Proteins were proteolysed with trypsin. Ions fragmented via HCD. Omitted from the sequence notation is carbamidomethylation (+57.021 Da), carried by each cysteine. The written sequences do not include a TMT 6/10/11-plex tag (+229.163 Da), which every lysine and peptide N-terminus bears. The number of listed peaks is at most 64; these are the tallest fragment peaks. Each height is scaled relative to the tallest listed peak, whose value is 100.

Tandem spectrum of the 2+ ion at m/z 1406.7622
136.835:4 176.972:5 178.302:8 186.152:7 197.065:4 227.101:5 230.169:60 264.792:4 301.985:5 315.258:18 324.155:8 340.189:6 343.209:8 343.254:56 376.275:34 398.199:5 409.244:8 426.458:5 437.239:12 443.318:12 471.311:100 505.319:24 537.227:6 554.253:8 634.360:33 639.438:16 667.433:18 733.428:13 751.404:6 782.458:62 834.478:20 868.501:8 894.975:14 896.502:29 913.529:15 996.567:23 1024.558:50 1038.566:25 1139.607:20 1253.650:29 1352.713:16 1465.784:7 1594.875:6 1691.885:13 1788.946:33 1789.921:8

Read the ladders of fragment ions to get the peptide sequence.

Neutral precursor mass: 2811.510 Da, from m/z 1406.7622 at charge 2+.

y-ion ladder, read starting at the C-terminus, from H2O plus a proton (19.018):
y1 376.275: +357.257 = K(+229.16)
y2 505.319: +129.044 = E
y3 634.360: +129.041 = E
y4 733.428: +99.068 = V
y5 834.478: +101.050 = T
y7 1038.566: +204.088 = tentatively F + G, order unknown
y8 1139.607: +101.041 = T
y9 1253.650: +114.043 = N
y10 1352.713: +99.063 = V
y11 1465.784: +113.071 = L/I
y13 1691.885: +226.101 = tentatively E + P, order unknown
y14 1788.946: +97.061 = P
Difference between MH+ and the last y ion: 1023.57 = unidentified residues

The b series is read from the N-terminus and starts from a proton (1.007):
b1 343.254: +342.247 = L/I with the terminal +229.16
b2 471.311: +128.057 = Q
b4 667.433: +196.122 = tentatively P + V, order unknown
b5 782.458: +115.025 = D
b6 896.502: +114.044 = N
b7 1024.558: +128.056 = Q

The steps fix LQ[196.122 Da]DNQP[226.101 Da]LVNT[204.088 Da]TVEEK, where a mass stands for residues that they leave open. L is written for L/I.

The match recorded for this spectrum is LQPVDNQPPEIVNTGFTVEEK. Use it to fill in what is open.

Gap 196.122 -> PV (196.121)
Gap 226.101 -> PE (226.095)
Gap 204.088 -> GF (204.090)
Its calculated mass is 2811.506 Da, and the precursor gives 2811.510.

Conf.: high, 99%
Labelled peaks:
227.10,PE internal
230.17,whole tag
315.26,a1
324.16,PPE internal
340.19,PEI internal
343.25,b1
376.28,y1
437.24,PPEI internal
443.32,a2
471.31,b2
505.32,y2
554.25,PVDNQ internal
634.36,y3
639.44,a4
667.43,b4
733.43,y4
782.46,b5
834.48,y5
868.50,a6
894.98,y14++
896.50,b6
996.57,a7
1024.56,b7
1038.57,y7
1139.61,y8
1253.65,y9
1352.71,y10
1465.78,y11
1594.88,y12
1691.89,y13
1788.95,y14